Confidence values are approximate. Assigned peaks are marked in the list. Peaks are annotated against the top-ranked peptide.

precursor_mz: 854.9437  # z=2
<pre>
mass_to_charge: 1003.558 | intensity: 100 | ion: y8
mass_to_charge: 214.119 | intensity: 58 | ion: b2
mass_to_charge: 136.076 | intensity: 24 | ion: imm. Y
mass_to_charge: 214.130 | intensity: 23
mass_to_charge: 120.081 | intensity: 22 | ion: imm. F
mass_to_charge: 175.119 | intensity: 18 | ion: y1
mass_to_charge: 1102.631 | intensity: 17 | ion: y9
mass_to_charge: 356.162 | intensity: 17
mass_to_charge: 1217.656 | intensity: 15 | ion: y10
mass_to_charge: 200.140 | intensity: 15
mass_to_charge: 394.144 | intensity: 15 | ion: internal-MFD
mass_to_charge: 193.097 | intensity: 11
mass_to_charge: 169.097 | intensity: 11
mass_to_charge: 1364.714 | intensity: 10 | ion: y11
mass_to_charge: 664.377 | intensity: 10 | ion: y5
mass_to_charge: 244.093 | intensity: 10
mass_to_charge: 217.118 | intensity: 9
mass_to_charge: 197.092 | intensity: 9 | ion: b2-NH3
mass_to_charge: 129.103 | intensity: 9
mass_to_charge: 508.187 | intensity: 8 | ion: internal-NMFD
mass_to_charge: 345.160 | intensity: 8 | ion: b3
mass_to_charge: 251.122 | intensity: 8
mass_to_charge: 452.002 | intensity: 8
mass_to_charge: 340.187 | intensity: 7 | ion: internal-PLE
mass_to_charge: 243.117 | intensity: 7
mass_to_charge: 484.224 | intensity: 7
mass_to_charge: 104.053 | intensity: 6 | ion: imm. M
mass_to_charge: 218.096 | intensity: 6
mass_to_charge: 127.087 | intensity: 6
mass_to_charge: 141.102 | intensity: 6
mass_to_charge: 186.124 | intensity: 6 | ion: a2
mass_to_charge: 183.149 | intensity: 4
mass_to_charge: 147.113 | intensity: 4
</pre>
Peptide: VNMFDVPLEVQYVR
Confidence: very high, 99%
Modifications: none
Precursor mass error: +4.3 ppm
Share of listed intensity explained: 68%
Bond coverage: 7 of 13
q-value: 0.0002
Order not fixed by the main ion series: V1-N2, P7-E9, V10-V13

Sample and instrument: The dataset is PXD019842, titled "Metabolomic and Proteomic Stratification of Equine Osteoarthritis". The sample was taken from Equus caballus. Sample details: material: synovial fluid; extract: ProteoMiner depleted. Cleavage enzyme: trypsin. The instrument in this experiment was Q Exactive.